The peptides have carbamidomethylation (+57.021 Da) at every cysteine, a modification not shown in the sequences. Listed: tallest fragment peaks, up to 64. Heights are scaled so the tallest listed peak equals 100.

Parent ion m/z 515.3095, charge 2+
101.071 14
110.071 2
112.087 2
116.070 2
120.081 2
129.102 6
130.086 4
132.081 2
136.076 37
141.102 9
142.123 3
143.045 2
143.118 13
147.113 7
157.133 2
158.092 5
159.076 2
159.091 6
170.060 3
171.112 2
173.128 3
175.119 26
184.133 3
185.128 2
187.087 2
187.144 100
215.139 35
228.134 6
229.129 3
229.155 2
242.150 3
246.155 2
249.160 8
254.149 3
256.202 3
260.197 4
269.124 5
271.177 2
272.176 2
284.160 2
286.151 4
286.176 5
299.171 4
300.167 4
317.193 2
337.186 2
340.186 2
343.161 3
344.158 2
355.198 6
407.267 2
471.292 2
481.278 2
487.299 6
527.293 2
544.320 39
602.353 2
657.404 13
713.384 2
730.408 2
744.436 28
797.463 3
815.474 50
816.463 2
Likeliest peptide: TLASIGGLAAR
Posterior probability: 0.99
Mods: none
Calculated mass: 1028.5978 Da
Backbone bonds with an ion: 8 of 10
Neutral mass: 1028.604 Da
Residues the ladder does not order: T1-L2, G7-L8
Matched peaks: 175.119 y1 | 246.155 y2 | 317.193 y3 | 487.299 y5 | 544.320 y6 | 657.404 y7 | 744.436 y8 | 815.474 y9 | 215.139 b2 | 286.176 b3 | 158.092 y1-17 | 229.129 y2-17 | 300.167 y3-17 | 527.293 y6-17 | 797.463 y9-18 | 355.198 b4-18 | 187.144 a2 | 143.118 int IG-28 | 157.133 int LA-28 | 159.076 int AS | 171.112 int IG | 185.128 int LA | 228.134 int IGG | 242.150 int GLA | 299.171 int GGLA | 112.087 immonium R-17

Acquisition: Organism: Homo sapiens. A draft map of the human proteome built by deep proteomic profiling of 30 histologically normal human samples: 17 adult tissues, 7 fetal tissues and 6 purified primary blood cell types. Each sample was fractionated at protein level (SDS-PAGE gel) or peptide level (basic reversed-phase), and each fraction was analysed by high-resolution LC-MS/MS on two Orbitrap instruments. The sample: clinical group: histologically normal; time: adult; material: platelets; extract: basic reversed-phase peptide fractionation; method: basic reversed-phase fractionation, LTQ Orbitrap Velos; fraction: 20. Fragmentation method: HCD.